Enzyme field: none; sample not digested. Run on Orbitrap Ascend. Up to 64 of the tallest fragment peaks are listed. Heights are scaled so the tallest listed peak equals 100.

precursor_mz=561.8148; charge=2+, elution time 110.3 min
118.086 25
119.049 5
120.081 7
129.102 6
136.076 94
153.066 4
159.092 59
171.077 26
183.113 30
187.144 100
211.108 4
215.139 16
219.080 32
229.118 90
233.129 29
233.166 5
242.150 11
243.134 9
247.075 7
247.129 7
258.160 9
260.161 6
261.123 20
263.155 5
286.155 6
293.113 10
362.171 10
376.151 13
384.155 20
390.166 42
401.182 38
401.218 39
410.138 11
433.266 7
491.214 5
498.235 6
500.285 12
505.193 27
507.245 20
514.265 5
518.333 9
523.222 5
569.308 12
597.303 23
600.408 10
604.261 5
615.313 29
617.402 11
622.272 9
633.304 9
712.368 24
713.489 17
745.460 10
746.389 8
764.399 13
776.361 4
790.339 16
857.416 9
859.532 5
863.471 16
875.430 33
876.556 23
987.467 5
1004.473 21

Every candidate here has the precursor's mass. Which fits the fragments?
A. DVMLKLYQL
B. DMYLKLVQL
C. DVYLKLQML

The answer is DMYLKLVQL, option B.

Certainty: near certain
Fragment annotation: 136.076 (imm. Y), 219.080 (a2), 242.150 (y2-18), 243.134 (y2-17), 247.075 (b2), 260.161 (y2), 410.138 (b3), 518.333 (YLKL internal), 523.222 (b4), 600.408 (y5), 633.304 (b5-18), 713.489 (y6), 746.389 (b6-18), 764.399 (b6), 859.532 (y7-17), 863.471 (b7), 876.556 (y7)
Likely co-fragmented peptide: TLWVDPYEV/2 at m/z 561.28, with 118.086 (y1), 215.139 (b2), 247.129 (y2), 401.218 (b3), 500.285 (b4), 507.245 (y4), 615.313 (b5), 622.272 (y5), 712.368 (b6), 875.430 (b7), 1004.473 (b8)